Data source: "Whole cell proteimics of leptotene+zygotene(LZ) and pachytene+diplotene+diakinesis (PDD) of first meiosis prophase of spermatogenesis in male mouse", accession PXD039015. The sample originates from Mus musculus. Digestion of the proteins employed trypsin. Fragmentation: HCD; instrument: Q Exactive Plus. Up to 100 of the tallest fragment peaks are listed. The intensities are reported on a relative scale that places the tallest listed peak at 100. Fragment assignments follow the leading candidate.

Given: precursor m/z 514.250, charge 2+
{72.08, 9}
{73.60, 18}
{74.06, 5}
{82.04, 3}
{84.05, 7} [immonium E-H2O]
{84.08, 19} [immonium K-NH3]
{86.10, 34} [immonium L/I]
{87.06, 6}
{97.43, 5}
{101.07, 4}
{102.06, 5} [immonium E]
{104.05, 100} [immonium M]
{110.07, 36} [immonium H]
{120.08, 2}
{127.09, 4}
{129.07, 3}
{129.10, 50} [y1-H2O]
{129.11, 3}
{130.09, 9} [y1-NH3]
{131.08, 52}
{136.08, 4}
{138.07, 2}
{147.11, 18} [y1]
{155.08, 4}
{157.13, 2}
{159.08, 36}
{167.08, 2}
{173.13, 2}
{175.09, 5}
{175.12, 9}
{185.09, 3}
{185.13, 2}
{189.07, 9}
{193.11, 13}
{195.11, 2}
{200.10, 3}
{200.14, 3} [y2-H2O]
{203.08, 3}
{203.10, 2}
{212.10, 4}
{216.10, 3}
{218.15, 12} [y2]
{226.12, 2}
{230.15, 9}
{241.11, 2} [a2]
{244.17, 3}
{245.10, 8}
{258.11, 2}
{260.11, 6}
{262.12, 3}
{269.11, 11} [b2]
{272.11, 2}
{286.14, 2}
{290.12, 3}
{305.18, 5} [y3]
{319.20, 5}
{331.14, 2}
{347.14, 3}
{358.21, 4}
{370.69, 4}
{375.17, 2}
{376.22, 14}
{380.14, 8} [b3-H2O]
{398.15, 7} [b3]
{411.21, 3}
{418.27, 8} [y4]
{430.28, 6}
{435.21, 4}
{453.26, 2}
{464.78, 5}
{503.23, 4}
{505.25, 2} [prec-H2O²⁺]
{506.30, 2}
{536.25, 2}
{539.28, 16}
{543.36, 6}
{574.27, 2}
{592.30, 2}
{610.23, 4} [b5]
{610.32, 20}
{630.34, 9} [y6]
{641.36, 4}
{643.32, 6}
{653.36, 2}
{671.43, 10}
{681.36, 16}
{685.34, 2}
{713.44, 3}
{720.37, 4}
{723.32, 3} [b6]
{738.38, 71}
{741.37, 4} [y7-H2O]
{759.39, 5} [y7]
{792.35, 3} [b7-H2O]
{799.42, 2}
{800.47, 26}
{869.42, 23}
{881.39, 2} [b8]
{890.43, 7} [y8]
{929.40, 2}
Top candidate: HMEPDLSAK (confidence 99%)
Mods: none; Calculated monoisotopic mass: 1026.4804 Da; Share of listed intensity explained: 41%; Protein's organism: Mus musculus; Observed mass: 1026.485 Da